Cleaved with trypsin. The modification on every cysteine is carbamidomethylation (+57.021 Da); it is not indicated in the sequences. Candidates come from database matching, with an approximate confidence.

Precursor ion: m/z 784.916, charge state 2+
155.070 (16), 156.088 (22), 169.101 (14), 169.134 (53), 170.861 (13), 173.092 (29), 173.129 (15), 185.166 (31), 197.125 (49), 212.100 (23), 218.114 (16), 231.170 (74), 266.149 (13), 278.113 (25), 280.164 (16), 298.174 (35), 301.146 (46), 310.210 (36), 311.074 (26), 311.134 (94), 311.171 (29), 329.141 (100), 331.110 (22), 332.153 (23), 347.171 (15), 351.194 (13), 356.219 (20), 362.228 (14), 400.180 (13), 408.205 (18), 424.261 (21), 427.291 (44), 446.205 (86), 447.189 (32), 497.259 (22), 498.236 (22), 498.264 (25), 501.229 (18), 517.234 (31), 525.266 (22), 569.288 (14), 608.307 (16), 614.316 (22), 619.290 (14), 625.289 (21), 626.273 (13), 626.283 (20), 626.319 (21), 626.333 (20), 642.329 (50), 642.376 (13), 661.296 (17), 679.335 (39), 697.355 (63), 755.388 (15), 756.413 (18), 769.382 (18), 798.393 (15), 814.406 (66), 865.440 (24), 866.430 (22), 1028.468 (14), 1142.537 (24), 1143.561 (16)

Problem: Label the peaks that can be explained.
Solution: [(231.17, "y2 +IV"), (427.29, "y4 +PV"), (329.14, "b3 +EAQ"), (525.27, "b5 +PV"), (626.32, "b6 +T"), (697.36, "b7 +A"), (865.44, "b9 +PA"), (1142.54, "b11 +YN"), (311.13, "b3-H2O"), (608.31, "b6-H2O"), (679.34, "b7-H2O"), (173.09, "a2"), (301.15, "a3"), (280.16, "internal PVT-H2O"), (298.17, "internal PVT"), (310.21, "internal PVI"), (311.17, "internal NPV"), (446.21, "internal PAYN")]

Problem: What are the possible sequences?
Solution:
#1 EAQPVTAPAYNPVIV - firm